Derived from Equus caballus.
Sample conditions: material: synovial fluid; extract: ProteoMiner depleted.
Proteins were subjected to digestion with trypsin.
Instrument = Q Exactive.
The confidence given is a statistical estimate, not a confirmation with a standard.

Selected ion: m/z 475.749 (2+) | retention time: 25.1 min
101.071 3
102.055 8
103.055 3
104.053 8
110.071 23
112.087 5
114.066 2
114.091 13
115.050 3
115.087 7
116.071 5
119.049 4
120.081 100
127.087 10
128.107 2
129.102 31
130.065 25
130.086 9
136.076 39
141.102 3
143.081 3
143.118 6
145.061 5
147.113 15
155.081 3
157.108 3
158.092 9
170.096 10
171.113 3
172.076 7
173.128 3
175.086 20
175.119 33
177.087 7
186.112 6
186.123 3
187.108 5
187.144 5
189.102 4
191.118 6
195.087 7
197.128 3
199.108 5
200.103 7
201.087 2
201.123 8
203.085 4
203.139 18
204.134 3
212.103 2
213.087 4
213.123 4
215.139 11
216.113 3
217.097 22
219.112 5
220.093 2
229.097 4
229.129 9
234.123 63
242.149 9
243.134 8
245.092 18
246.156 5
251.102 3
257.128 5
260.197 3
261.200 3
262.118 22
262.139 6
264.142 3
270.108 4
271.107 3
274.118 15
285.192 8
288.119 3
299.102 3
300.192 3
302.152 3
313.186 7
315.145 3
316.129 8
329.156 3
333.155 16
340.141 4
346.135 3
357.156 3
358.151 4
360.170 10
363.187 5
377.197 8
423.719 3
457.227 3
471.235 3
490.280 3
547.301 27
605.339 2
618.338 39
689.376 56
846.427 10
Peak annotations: [(175.119, "y1 +R"), (246.156, "y2 +A"), (377.197, "y3 +M"), (490.280, "y4 +I"), (547.301, "y5 +G"), (618.338, "y6 +A"), (689.376, "y7 +A"), (262.118, "b2 +NF"), (333.155, "b3 +A"), (157.108, "y1-H2O"), (158.092, "y1-NH3"), (229.129, "y2-NH3"), (360.170, "y3-NH3"), (245.092, "b2-NH3"), (315.145, "b3-H2O"), (316.129, "b3-NH3"), (234.123, "a2"), (115.087, "internal-AA-CO"), (143.081, "internal-AA"), (143.118, "internal-GI-CO"), (171.113, "internal-GI"), (191.118, "internal-FA-CO"), (200.103, "internal-AAG"), (203.085, "internal-MA"), (219.112, "internal-FA"), (242.149, "internal-AGI"), (302.152, "internal-GIM"), (313.186, "internal-AAGI"), (104.053, "Imm-M"), (112.087, "Imm-R-NH3"), (120.081, "Imm-F")]
Candidates:
#1 NFAAGIMAR | 0.99
Modified residues: none
Molecular formula: C41H67N13O11S
Share of listed intensity explained: 51%
Bonds covered: 7 of 8
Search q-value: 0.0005
Source protein: Inter-alpha-trypsin inhibitor heavy chain 4 (ITIH4, A0A3Q2H3F6)
Location: 415-423
Order taken from the database: N1-F2